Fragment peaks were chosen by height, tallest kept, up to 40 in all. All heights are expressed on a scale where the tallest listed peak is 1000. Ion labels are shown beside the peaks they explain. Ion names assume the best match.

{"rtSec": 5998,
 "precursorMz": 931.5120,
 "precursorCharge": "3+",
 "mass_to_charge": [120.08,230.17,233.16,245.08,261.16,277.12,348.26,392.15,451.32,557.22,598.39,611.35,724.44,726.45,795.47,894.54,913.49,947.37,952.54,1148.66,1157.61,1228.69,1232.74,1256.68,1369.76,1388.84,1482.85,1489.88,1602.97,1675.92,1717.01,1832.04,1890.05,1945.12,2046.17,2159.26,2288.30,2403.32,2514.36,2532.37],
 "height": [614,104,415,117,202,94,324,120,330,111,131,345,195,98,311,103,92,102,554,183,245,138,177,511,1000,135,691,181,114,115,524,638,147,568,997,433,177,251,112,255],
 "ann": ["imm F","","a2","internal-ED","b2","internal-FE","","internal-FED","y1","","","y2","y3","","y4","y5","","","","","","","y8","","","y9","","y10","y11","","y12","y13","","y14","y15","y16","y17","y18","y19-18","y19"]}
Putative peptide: LFEDELTLDNLTRPQLVALC(cam)K(tmtpro) [99%]
Modified residues: carbamidomethylation on C20 and a TMTpro tag on K21; Calculated mass: 2791.5115 Da; Backbone bonds with an ion: 17 of 20; Protein match: Mitochondrial proton/calcium exchanger protein (Letm1, Q5XIN6); Location: 310-330; Species: Rattus norvegicus; Stretches of unproven order: L1-F2, P14-L16

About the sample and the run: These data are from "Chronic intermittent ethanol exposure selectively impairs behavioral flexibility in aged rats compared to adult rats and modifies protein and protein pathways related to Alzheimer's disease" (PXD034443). The material is from Rattus norvegicus. Sample conditions: material: hippocampus; time: young adult (8 weeks old at start); tmt mix: ethanol gavage and water gavage rats; fraction: 4. The digestion used trypsin. The peptides were measured on Q Exactive HF.